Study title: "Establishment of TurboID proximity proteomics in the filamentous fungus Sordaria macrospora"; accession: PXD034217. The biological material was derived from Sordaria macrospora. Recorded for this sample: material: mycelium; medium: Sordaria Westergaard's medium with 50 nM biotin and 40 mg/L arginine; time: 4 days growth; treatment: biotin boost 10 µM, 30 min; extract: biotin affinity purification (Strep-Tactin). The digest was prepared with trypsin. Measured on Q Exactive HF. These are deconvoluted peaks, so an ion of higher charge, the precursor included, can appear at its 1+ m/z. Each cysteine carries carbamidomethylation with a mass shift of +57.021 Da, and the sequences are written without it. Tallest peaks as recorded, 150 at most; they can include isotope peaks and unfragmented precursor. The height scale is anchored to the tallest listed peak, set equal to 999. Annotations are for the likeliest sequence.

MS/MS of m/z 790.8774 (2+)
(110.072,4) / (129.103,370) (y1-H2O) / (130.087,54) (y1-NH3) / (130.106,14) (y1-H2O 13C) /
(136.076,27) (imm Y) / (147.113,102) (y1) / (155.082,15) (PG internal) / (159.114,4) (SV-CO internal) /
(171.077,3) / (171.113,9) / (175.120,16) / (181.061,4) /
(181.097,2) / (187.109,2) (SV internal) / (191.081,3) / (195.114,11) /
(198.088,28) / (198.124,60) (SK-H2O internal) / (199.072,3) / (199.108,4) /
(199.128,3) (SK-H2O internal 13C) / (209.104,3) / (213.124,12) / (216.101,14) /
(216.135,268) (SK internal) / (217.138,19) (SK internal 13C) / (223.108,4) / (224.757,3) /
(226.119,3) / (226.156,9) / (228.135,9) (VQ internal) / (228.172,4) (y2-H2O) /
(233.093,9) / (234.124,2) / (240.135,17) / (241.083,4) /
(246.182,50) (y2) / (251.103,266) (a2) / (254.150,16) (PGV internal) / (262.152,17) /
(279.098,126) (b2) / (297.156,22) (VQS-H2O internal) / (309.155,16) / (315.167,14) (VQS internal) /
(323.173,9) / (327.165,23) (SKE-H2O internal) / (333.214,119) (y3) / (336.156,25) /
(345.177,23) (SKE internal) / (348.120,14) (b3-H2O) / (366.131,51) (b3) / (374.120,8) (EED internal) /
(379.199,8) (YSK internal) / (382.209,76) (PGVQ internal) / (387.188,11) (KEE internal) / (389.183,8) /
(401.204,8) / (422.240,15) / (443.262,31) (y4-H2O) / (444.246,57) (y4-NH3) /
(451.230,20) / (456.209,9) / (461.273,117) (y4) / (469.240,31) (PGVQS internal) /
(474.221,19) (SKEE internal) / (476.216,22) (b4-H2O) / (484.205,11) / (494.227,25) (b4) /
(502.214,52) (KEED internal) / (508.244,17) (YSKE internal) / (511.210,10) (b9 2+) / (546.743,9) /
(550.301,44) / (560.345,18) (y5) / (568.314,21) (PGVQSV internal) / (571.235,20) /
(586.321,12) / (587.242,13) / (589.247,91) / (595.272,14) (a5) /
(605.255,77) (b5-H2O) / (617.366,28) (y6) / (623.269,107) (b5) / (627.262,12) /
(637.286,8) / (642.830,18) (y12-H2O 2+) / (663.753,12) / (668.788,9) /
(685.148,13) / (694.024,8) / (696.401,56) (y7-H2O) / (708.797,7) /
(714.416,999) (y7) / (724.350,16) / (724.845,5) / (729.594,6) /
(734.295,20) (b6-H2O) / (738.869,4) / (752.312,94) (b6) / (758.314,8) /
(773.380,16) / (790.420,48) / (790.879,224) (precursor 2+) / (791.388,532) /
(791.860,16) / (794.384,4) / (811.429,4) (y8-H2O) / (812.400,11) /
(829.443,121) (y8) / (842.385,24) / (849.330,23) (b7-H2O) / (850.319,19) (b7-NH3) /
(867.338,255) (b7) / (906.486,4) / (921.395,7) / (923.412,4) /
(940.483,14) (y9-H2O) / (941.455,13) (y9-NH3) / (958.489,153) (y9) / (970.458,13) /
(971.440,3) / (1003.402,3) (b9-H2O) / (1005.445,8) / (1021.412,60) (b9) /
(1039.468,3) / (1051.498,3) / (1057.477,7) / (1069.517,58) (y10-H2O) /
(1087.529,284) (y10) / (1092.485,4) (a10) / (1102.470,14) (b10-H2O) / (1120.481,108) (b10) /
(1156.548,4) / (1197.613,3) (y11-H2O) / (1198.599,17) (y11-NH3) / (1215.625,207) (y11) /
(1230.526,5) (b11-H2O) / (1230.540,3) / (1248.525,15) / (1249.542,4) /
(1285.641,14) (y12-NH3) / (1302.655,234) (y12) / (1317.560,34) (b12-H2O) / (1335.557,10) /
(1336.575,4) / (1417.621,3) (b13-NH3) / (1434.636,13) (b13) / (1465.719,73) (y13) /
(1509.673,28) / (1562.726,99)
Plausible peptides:
- DYSKEEDPGVQSVK 99%
Mods: none
Formula: C67H105N17O27
Theoretical neutral mass: 1579.7366 Da
Precursor mass error: +2.3 ppm
Matched intensity: 79%
Bonds covered: 13 of 13
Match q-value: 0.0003
Source protein: Transaldolase (SMACR_05032, A0A8S9A325)
Protein positions: 195-208
Taxon: Sordaria macrospora
Stretches of unproven order: none